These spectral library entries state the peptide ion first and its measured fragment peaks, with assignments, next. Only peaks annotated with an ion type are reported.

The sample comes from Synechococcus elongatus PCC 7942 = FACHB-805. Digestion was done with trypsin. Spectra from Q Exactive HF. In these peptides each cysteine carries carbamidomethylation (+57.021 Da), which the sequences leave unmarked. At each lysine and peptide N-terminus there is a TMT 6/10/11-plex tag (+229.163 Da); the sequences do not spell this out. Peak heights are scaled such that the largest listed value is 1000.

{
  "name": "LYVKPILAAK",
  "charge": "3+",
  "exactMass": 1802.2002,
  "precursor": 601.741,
  "Mz": [136.076, 230.170, 315.260, 343.254, 376.276, 447.313, 481.826, 506.318, 518.351, 586.894, 605.386, 631.434, 643.435, 730.985, 841.571],
  "intensity": [148, 1000, 206, 480, 210, 91, 110, 98, 115, 56, 69, 85, 95, 37, 180],
  "label": ["Imm-Y", "tag ion", "a1", "b1", "y1", "y2", "b4++", "b2", "y3", "b6++", "b3", "y4", "b7++", "y9++", "y6"]
}
Estimated confidence: 0.99

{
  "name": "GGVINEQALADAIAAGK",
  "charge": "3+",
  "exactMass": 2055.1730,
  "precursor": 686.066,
  "Mz": [157.134, 185.129, 187.071, 200.103, 226.082, 228.134, 230.170, 240.098, 244.093, 256.165, 258.109, 300.156, 329.145, 344.213, 357.177, 371.193, 372.152, 376.276, 415.286, 433.297, 443.282, 504.334, 528.371, 556.366, 575.372, 670.409, 688.456, 759.493, 771.456, 799.451, 874.519, 899.515, 927.510, 945.556, 970.552, 981.521, 998.547, 1111.631, 1297.696, 1368.735],
  "intensity": [150, 207, 43, 63, 45, 40, 348, 118, 190, 42, 180, 155, 41, 54, 41, 109, 116, 252, 115, 1000, 604, 776, 42, 707, 896, 540, 226, 98, 61, 363, 102, 51, 303, 79, 34, 53, 455, 66, 50, 34],
  "label": ["internal-AL-CO", "internal-AL", "internal-AD", "internal-QA", "internal-NE-H2O", "internal-IN", "tag ion", "internal-EQ-H2O", "internal-NE", "internal-ALA", "internal-EQ", "internal-LAD", "internal-EQA", "b2", "internal-INE", "internal-ALAD", "internal-NEQ", "y1", "a3", "y2", "b3", "y3", "a4", "b4", "y4", "b5", "y5", "y6", "a6", "b6", "y7", "a7", "b7", "y8", "a8", "b8-NH3", "b8", "b9", "b11", "b12"]
}
Estimated confidence: 0.99

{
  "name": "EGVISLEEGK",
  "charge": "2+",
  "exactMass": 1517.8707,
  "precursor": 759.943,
  "Mz": [230.170, 331.218, 359.213, 376.276, 416.234, 433.297, 487.308, 515.303, 562.339, 600.392, 628.387, 691.382, 715.419, 750.938, 804.466, 828.503, 891.499, 957.547, 1004.585, 1086.588, 1160.674],
  "intensity": [1000, 249, 165, 424, 226, 323, 265, 379, 150, 49, 187, 126, 151, 62, 73, 90, 224, 112, 132, 76, 82],
  "label": ["tag ion", "a1", "b1", "y1", "b2", "y2", "a3", "b3", "y3", "a4", "b4", "y4", "b5", "precursor-H2O++", "y5", "b6", "y6", "b7", "y7", "b8", "y9"]
}
Estimated confidence: 0.99

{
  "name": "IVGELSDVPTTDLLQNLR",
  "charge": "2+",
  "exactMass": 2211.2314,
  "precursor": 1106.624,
  "Mz": [158.093, 175.119, 230.171, 271.177, 288.203, 312.156, 315.260, 343.255, 415.182, 442.323, 499.345, 600.392, 628.388, 741.473, 756.473, 943.531, 1042.599, 1170.649, 1269.718, 1270.721],
  "intensity": [57, 276, 1000, 36, 205, 36, 416, 502, 56, 102, 47, 52, 131, 43, 160, 182, 77, 95, 86, 94],
  "label": ["y1-NH3", "y1", "tag ion", "y2-NH3", "y2", "internal-DVP", "a1", "b1", "internal-PTTD", "b2", "b3", "a4", "b4", "b5", "y6", "b7", "b8", "y10", "y11", "y11 iso1"]
}
Estimated confidence: 0.99

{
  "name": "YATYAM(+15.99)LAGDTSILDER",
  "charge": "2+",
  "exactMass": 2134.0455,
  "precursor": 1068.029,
  "Mz": [112.087, 136.076, 158.093, 175.119, 230.170, 286.151, 287.135, 304.162, 365.239, 393.233, 402.162, 419.189, 436.276, 464.271, 515.245, 532.272, 537.323, 547.307, 565.318, 645.357, 700.387, 710.371, 728.382, 732.388, 771.425, 799.419, 833.436, 882.456, 946.454, 995.541, 1005.484, 1036.031, 1036.532, 1059.535, 1076.522, 1189.606, 1238.625, 1272.644, 1343.681, 1506.743, 1507.746, 1607.790, 1608.794, 1678.830, 1679.832, 1767.901, 1768.905],
  "intensity": [35, 33, 42, 317, 485, 36, 61, 1000, 247, 307, 33, 39, 71, 234, 23, 28, 53, 42, 240, 24, 129, 44, 149, 47, 22, 198, 263, 127, 46, 69, 54, 172, 396, 24, 71, 44, 61, 69, 66, 34, 41, 35, 48, 32, 55, 22, 41],
  "label": ["Imm-R-NH3", "Imm-Y", "y1-NH3", "y1", "tag ion", "y2-H2O", "y2-NH3", "y2", "a1", "b1", "y3-NH3", "y3", "a2", "b2", "y4-NH3", "y4", "a3", "b3-H2O", "b3", "y5", "a4", "b4-H2O", "b4", "y6", "a5", "b5", "y7", "b6-CH4SO", "b6", "b7-CH4SO", "y9", "precursor-CH4SO++", "precursor-CH4SO++ iso1", "b7", "y10", "y11", "b10-CH4SO", "y12-CH4SO", "y13-CH4SO", "y14-CH4SO", "y14-CH4SO iso1", "y15-CH4SO", "y15-CH4SO iso1", "y16-CH4SO", "y16-CH4SO iso1", "b15-CH4SO", "b15-CH4SO iso1"]
}
Estimated confidence: 0.99

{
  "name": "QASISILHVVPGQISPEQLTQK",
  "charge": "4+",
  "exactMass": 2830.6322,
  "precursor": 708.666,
  "Mz": [110.072, 155.082, 185.092, 197.129, 199.108, 201.124, 227.103, 230.170, 283.140, 355.161, 376.276, 483.256, 487.307, 504.334, 540.324, 589.859, 605.382, 629.380, 639.393, 698.404, 716.414, 718.466, 780.459, 811.487, 829.498, 846.525, 942.583, 1072.622, 1079.641, 1178.709, 1277.778],
  "intensity": [994, 122, 115, 123, 242, 98, 400, 855, 389, 431, 1000, 117, 160, 555, 963, 719, 907, 107, 581, 107, 239, 307, 170, 145, 427, 128, 812, 158, 196, 161, 221],
  "label": ["Imm-H", "internal-PG", "internal-SP", "internal-VP", "internal-PE-CO", "internal-SI", "internal-PE", "tag ion", "internal-PGQ", "internal-PEQ", "y1", "internal-PGQIS", "y2-NH3", "y2", "b8++", "b9++", "y3", "b4", "b10++", "b5-H2O", "b5", "y4", "b13++", "b6-H2O", "b6", "y5", "b7", "y7", "b8", "b9", "b10"]
}
Estimated confidence: 0.99